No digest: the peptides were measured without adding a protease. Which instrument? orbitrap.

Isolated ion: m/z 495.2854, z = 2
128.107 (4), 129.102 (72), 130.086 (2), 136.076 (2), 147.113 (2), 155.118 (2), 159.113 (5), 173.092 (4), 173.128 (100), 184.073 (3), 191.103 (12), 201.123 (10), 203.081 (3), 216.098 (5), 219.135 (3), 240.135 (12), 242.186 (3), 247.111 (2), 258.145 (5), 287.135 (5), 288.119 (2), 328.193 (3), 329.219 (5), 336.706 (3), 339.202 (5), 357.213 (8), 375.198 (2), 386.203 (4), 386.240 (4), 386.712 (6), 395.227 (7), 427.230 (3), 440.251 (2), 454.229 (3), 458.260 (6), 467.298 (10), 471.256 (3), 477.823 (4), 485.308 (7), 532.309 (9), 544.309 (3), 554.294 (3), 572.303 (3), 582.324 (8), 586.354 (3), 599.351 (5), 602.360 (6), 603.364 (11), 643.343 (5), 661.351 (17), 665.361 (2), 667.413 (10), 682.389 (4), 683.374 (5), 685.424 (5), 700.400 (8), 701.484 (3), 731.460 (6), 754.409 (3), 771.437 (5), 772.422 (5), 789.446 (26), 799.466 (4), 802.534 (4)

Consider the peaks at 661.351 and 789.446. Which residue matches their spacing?
Peak-to-peak difference 128.095; matches lysine (K), residue mass 128.095.

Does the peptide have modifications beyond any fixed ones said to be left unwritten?
Modifications to report: none.

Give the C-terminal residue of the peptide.
A, that is, alanine.

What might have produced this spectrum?
SLKEKVNTA
How sure: confident
Other possibilities: none found

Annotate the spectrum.
173.092 is y2-H2O; 173.128 is a2; 191.103 is y2; 201.123 is b2; 216.098 is int. NT; 242.186 is int. LK; 258.145 is y5-NH3^2; 287.135 is y3-H2O; 288.119 is y3-NH3; 329.219 is b3; 339.202 is int. EKV-H2O; 357.213 is int. EKV; 386.203 is y4-H2O; 386.240 is int. KEK; 386.712 is y7-NH3^2; 395.227 is y7^2; 440.251 is b4-H2O; 458.260 is b4; 471.256 is int. EKVN; 485.308 is int. KEKV; 532.309 is y5; 586.354 is b5; 643.343 is y6-H2O; 661.351 is y6; 667.413 is b6-H2O; 685.424 is b6; 771.437 is y7-H2O; 772.422 is y7-NH3; 789.446 is y7; 799.466 is b7

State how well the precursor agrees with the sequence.
The m/z calculates to 495.2849, so the error is +0.9 ppm.